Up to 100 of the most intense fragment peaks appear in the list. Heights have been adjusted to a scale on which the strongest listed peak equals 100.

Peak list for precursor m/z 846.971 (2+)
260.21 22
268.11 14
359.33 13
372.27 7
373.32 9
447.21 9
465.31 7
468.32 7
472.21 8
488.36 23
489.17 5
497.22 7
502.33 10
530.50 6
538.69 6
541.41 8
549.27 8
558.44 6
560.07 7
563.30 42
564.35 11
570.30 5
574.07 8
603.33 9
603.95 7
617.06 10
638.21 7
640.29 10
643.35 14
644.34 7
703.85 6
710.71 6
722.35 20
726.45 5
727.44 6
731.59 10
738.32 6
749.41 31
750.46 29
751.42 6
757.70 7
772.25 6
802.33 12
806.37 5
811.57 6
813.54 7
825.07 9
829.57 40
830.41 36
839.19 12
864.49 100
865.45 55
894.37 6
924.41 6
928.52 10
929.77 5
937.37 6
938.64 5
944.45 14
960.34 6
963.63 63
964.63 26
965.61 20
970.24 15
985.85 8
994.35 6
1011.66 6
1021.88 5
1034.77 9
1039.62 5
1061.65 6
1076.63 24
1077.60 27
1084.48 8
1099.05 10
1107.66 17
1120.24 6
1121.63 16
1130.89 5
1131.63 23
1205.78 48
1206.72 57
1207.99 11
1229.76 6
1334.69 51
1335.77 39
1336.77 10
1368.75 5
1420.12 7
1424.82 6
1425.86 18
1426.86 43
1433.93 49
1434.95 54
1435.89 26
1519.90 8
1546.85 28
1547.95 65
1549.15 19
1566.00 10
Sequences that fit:
- [Gln->pyro-Glu]-QRPVVWDVLEEVIK (prob. 99%)
PTMs: cyclisation to pyroglutamate on the N-terminus | Matched intensity: 49% | Backbone bonds with an ion: 11 of 13 | Taxon: Cutibacterium granulosum | Residues whose order the peaks leave open: Q1-R2, P3-V4
Annotated peaks: 864.49 b7, 963.63 b8, 865.45 b7 isotope, 1434.95 b12 isotope, 1334.69 b11, 1433.93 b12, 1205.78 b10, 563.30 b5, 829.57 y7, 1335.77 b11 isotope, 749.41 b6, 1546.85 b13, 964.63 b8 isotope, 1076.63 b9, 488.36 y4, 260.21 y2, 1425.86 y12, 268.11 b2, 944.45 y8, 359.33 y3, 564.35 b5 isotope, 731.59 b6-H2O, 447.21 b4-NH3, 603.33 b10++, 1229.76 y10, 811.57 y7-H2O, 489.17 y4 isotope

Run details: Sample source (organism): Cutibacterium granulosum DSM 20700. Protein cleavage by trypsin. Data were collected with CID fragmentation on Orbitrap Fusion Lumos. Fragment masses are of low resolution, good to about 0.5 m/z.